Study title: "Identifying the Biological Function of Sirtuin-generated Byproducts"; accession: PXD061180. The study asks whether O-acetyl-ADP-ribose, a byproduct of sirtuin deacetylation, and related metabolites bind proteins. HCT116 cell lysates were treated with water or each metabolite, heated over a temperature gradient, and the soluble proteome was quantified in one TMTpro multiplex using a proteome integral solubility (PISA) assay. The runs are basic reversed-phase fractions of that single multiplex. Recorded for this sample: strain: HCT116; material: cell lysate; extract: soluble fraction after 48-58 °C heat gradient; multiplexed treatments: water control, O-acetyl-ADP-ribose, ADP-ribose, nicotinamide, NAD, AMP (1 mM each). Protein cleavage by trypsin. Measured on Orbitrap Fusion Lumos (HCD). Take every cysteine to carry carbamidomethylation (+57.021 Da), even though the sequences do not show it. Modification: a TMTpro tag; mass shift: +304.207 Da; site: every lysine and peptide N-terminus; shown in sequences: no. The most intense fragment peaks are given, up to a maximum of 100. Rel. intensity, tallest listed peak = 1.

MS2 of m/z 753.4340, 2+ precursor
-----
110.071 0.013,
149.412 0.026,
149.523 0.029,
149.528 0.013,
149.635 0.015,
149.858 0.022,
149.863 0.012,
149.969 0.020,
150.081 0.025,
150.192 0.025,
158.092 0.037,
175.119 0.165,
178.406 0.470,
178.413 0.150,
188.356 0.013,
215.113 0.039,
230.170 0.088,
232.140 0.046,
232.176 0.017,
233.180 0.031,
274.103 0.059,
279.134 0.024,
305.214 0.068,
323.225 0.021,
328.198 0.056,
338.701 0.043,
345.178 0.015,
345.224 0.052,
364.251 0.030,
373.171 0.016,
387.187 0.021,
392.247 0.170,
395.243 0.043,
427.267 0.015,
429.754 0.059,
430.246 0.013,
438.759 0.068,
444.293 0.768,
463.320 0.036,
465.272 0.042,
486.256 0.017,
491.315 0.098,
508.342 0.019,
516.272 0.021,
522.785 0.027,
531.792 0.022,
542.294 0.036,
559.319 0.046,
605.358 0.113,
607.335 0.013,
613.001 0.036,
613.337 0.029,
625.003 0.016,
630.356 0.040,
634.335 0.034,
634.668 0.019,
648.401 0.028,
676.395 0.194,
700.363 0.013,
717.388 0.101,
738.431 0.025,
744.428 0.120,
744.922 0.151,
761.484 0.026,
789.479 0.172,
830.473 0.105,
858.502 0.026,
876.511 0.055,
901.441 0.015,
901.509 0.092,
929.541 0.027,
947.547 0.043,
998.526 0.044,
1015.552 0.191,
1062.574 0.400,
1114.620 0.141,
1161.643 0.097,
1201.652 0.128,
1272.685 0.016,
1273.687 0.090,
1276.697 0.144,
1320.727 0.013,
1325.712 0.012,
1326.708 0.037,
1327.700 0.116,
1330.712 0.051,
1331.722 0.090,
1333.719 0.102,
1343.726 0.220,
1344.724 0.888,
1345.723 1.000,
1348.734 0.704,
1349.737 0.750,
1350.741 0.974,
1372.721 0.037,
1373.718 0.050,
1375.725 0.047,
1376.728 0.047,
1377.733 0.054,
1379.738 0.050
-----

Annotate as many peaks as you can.
175.12 y(1), 232.14 y(2), 345.22 y(3), 444.29 y(4), 559.32 y(5), 630.36 y(6), 717.39 y(7), 830.47 y(8), 901.51 y(9), 1015.55 y(10), 1114.62 y(11), 392.25 b(1), 491.32 b(2), 605.36 b(3), 676.40 b(4), 789.48 b(5), 876.51 b(6), 947.55 b(7), 1062.57 b(8), 1161.64 b(9), 158.09 y(1)-NH3, 215.11 y(2)-NH3, 328.20 y(3)-NH3, 427.27 y(4)-NH3, 542.29 y(5)-NH3, 700.36 y(7)-NH3, 998.53 y(10)-NH3, 858.50 b(6)-H2O, 929.54 b(7)-H2O, 364.25 a(1), 463.32 a(2), 648.40 a(4), 761.48 a(5), 744.43 prec-H2O 2+, 744.92 prec-NH3 2+, 274.10 SAD internal, 373.17 SADV internal, 387.19 LSAD internal, 305.21 whole tag

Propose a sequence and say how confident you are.
SVNALSADVLGR [0.99]

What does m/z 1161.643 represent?
That peak, m/z 1161.643, is b(9): the first 9 residues (SVNALSADV), charge 1+.

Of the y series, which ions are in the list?
y1, y2, y3, y4, y5, y6, y7, y8, y9, y10 and y11.

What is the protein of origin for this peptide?
T-complex protein 1 subunit eta (CCT7, Q99832), residues 333 to 344.

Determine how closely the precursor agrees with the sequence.
Compared with the calculated m/z (753.4340), the error amounts to 0.0 ppm.